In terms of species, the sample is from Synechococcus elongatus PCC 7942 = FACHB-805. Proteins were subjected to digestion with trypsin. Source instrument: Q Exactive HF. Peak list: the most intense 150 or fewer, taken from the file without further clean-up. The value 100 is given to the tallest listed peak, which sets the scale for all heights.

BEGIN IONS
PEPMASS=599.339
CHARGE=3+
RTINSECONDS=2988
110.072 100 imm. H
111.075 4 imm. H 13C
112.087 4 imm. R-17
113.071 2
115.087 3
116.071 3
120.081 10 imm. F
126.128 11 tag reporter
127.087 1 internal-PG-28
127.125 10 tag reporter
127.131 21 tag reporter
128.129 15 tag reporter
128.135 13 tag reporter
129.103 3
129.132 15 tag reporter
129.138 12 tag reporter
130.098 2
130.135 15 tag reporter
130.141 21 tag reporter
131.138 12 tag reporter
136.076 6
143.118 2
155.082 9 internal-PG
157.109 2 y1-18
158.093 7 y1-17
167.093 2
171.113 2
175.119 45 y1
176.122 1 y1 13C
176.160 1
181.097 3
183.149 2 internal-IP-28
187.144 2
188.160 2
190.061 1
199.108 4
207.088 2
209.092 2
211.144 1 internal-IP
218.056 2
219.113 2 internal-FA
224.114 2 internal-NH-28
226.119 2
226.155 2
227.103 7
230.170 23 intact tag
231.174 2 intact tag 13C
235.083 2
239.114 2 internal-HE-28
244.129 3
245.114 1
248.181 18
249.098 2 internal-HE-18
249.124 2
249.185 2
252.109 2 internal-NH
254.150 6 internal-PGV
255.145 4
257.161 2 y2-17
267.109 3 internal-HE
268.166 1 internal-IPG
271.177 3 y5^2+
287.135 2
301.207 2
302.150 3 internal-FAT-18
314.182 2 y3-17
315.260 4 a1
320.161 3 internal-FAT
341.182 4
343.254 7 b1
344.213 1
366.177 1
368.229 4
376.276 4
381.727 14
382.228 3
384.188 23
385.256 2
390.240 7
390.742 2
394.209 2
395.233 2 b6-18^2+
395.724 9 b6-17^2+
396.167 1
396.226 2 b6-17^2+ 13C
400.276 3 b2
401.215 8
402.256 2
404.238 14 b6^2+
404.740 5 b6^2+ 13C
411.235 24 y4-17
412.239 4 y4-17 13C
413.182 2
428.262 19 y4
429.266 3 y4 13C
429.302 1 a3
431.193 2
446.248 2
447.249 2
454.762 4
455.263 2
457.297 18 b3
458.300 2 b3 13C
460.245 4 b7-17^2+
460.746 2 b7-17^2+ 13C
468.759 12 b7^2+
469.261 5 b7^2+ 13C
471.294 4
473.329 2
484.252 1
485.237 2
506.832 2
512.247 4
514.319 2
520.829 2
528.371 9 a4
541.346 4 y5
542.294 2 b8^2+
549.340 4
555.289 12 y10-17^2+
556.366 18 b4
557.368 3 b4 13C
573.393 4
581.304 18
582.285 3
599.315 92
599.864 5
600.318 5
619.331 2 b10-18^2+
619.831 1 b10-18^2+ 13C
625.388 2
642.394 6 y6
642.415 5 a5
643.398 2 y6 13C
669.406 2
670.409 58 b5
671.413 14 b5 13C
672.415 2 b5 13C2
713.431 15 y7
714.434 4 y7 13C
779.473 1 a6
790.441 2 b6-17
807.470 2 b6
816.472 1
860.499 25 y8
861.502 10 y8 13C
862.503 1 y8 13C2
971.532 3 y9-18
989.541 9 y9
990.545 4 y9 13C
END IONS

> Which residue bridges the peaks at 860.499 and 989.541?
The distance between the peaks is 129.042, which fits the residue mass of glutamate (E), 129.043.

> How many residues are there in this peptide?
Residues: 15.

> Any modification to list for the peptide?
Yes, record a TMT 6/10/11-plex tag on the N-terminus.

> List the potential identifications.
[TMT6plex]-IGGVNHEFATIPGVR
Confidence: very high